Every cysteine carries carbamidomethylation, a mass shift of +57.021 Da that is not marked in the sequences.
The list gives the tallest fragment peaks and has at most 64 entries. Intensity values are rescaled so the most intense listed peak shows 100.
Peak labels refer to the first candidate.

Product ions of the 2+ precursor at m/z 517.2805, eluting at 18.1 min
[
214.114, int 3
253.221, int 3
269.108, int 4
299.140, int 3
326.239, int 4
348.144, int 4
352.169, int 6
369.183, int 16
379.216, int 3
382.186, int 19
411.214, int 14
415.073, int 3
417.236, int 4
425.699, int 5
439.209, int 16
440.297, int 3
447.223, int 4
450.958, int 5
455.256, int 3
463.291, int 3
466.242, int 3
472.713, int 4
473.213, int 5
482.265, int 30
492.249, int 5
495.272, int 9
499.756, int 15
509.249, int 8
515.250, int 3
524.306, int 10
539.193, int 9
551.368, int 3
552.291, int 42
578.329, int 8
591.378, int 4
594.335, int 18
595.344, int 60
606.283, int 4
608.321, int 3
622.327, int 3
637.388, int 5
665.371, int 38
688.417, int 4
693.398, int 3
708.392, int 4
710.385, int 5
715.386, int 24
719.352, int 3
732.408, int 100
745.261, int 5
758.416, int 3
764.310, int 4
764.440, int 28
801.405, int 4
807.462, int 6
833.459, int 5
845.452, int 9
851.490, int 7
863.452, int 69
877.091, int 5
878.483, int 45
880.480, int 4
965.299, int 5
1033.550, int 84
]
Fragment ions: y6 732.41, prec 1033.55, y7 863.45, y5 595.34, b8 878.48, b5 552.29, b6 665.37, y4 482.27, b7 764.44, y6-NH3 715.39, int(MHL) 382.19, b4 439.21, y3 369.18, a4 411.21, int(MHLL) 495.27, y5-NH3 578.33, int(LLV) 326.24
Candidate: AVMHLLVNH
Chance of being right: 99%
Chemical formula: C46H76N14O11S; Theoretical neutral mass: 1032.5539 Da; Error: -7.2 ppm; Intensity explained: 72%; Cleavages seen: 7 of 8; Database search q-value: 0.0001; Protein: dynamin GTPase (PDIGIT_LOCUS4544, A0A9W4U8X1); Taxon: Periconia digitata; Observed mass: 1032.546 Da; Cleavage: one end was not made by the enzyme; Order taken from the database: A1-V2

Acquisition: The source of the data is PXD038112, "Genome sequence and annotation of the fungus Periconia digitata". Organism of origin: Periconia digitata. Sample details: strain: Y3 (CNCM I-4278); material: mycelium. Digestion of the proteins employed trypsin. Mass spectrometer used: timsTOF Pro.